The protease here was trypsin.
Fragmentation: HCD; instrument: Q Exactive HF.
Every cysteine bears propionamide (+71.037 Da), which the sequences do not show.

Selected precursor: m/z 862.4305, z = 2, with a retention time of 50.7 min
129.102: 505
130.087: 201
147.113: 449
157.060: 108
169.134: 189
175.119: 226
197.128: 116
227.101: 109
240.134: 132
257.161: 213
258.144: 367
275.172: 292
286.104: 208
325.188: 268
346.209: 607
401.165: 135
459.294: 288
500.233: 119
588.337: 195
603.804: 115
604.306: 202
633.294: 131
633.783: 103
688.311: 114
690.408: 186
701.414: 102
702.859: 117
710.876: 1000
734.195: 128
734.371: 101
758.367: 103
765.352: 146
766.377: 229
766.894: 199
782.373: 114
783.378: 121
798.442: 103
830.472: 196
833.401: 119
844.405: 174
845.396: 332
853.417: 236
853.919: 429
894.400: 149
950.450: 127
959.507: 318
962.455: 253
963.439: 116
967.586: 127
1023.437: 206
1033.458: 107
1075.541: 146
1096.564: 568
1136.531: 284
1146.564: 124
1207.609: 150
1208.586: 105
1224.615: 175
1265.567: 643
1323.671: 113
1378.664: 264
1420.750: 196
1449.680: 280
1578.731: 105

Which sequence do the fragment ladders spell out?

The precursor's neutral mass is 1722.846 Da, given m/z 862.4305 and charge 2+.

y series read C-terminus first; origin at water plus a proton (19.018):
y1 147.113: +128.095 = K
y2 275.172: +128.059 = Q
y3 346.209: +71.037 = A
y4 459.294: +113.085 = L/I
y5 588.337: +129.043 = E
y6 701.414: +113.077 = L/I
y7 830.472: +129.058 = E
y8 959.507: +129.035 = E
y9 1096.564: +137.057 = H
y10 1224.615: +128.051 = Q
y11 1323.671: +99.056 = V
Subtracting the last y ion from MH+: 400.18 = unidentified residues

The b series is read from the N-terminus and starts from a proton (1.007):
b(n) 401.165: +400.158 = unidentified residues
b(n) 500.233: +99.068 = V
b(n) 765.352: +265.119 = a mass that would fit H + Q
b(n) 894.400: +129.048 = E
b(n) 1023.437: +129.037 = E
b(n) 1136.531: +113.094 = L/I
b(n) 1265.567: +129.036 = E
b(n) 1378.664: +113.097 = L/I
MH+ - H2O - last b ion: 327.18 = unidentified residues

These steps get as far as <400.158>VQHEELELAQK, leaving the gaps open. L stands for leucine or isoleucine, which have the same mass.

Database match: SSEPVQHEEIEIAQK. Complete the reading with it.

400.158 = SSEP (calculated 400.159)
Total: 1722.842 Da calculated, 1722.846 Da from the precursor.

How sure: 99%
Marked peaks: 710.876: y12(2+), 1265.567: b11, 346.209: y3, 1096.564: y9, 129.102: y1-H2O, 147.113: y1, 853.919: precursor-NH3(2+), 258.144: y2-NH3, 959.507: y8, 275.172: y2, 459.294: y4, 1136.531: b10, 1449.680: b13, 325.188: internal PVQ, 1378.664: b12, 853.417: precursor-H2O(2+), 766.377: y13-H2O(2+), 257.161: y2-H2O, 286.104: b3-H2O, 1023.437: b9, 604.306: y10-NH3(2+), 130.087: y1-NH3, 766.894: y13-NH3(2+), 1420.750: y12, 830.472: y7, 588.337: y5, 169.134: internal PV-CO, 1224.615: y10, 1207.609: y10-NH3, 894.400: b8, 765.352: b7, 401.165: b4, 633.294: b11(2+), 500.233: b5, 197.128: internal PV, 603.804: y10-H2O(2+), 1323.671: y11, 227.101: internal EP, 157.060: b2-H2O, 701.414: y6